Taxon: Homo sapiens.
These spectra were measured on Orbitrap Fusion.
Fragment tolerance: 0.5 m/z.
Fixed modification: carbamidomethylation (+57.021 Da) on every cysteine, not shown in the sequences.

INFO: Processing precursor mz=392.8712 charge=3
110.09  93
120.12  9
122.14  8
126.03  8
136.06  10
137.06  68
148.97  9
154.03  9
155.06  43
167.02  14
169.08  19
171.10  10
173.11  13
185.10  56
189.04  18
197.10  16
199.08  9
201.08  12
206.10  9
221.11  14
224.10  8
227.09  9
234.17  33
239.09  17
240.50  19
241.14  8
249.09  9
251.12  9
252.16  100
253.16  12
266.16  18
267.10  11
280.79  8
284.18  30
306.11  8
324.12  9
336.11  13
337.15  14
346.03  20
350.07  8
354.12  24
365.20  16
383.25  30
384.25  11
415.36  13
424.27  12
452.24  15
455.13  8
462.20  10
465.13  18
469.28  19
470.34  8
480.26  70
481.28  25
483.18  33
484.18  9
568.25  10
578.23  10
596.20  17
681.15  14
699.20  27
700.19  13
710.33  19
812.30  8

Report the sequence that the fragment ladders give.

At charge 3+, a precursor m/z of 392.8712 gives a neutral mass of 1175.592 Da.

y-ion series, C-terminus onward, starting at 19.018 (water plus a proton):
y(n) 155.06: +136.04 = a gap, left open
y(n) 252.16: +97.10 = P
y(n) 365.20: +113.04 = L/I
y(n) 480.26: +115.06 = D
y(n) 710.33: +230.07 = tentatively D + D, or E + T, or M + V, order unknown
Gap between the last y ion and the whole peptide (MH+): 466.27 = a gap, left open

The b series is read from the N-terminus and starts from a proton (1.007):
b2 201.08: +200.07 = tentatively A + E, or L/I + S, or T + V, order unknown
b(n) 568.25: +367.17 = a gap, left open
b(n) 812.30: +244.05 = tentatively D + E, or F + P, or L/I + M, or M(+15.99) + P, order unknown
MH+ minus water minus the last b ion: 346.29 = tentatively C(+57.02) + W, order unknown

Joining the ladders at b 201.08 and y 710.33: 266.20 = tentatively E + H, order unknown
Joining the ladders at b 568.25 and y 710.33: 100.97 = T
Joining the ladders at b 568.25 and y 480.26: 129.10 = E

From these steps alone: {200.07}{266.20}TEDLP{136.04}. L = Leu or Ile.

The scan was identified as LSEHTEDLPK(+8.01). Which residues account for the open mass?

Gap 200.07 -> LS (200.116)
Gap 266.20 -> EH (266.102)
Gap 136.04 -> K(+8.01) (136.109)
Peptide mass: 1175.591 Da (calculated).

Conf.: 99%
Labelled peaks:
110.09,immonium H
137.06,y1-H2O
155.06,y1
173.11,a2
201.08,b2
234.17,y2-H2O or b4++
252.16,y2
365.20,y3
424.27,y7++
462.20,y4-H2O
480.26,y4
481.28,y4 M+1
568.25,b5
710.33,y6
812.30,b7